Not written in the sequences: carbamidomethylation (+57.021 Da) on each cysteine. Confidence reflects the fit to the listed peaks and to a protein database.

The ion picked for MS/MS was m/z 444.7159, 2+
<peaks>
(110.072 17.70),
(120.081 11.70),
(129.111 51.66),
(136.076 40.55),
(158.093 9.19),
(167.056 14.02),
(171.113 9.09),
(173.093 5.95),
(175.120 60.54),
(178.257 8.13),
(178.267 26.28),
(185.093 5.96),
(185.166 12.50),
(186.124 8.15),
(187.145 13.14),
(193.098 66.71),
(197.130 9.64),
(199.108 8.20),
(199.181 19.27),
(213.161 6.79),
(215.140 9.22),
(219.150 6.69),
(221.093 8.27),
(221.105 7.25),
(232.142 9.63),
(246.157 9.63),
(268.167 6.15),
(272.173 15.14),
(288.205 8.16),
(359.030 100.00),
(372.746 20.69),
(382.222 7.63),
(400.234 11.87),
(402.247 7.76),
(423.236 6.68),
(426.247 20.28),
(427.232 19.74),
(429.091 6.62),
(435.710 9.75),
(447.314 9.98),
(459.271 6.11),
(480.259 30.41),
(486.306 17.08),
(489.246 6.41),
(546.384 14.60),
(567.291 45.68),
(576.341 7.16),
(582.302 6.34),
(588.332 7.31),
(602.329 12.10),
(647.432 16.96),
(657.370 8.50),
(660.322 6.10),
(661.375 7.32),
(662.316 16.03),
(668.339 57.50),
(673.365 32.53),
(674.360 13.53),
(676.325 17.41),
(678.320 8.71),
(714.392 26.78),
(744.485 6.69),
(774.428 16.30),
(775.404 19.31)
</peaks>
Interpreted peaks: {"175.120": "y1+ +R", "423.236": "y3+ +TF", "480.259": "y4+ +G", "567.291": "y5+ +S", "668.339": "y6+ +T", "221.093": "b2+ +GY", "158.093": "y1-NH3+", "193.098": "a2+", "435.710": "parent-H2O++", "120.081": "immonium F", "136.076": "immonium Y"}
Peptide call: GYTSGTFR
Probability correct: 0.99
Modifications: none | Formula: C39H57N11O13 | Calculated monoisotopic mass: 887.4137 Da | Precursor error: +4.0 ppm | Explained intensity: 31% | Species: Rhizobium etli | Peptide ends: one end was not made by the enzyme | Order taken from the database: G1-Y2, T6-F7

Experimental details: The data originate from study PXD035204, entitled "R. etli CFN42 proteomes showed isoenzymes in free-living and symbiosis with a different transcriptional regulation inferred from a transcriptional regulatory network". Species: Rhizobium etli CFN 42. Conditions of this sample: strain: CFN42; material: bacteroids from root nodules; setting: symbiosis with Phaseolus vulgaris; time: 18 days post-inoculation. The sample was digested using trypsin. The fragmentation method was HCD, and the measurements were made on LTQ.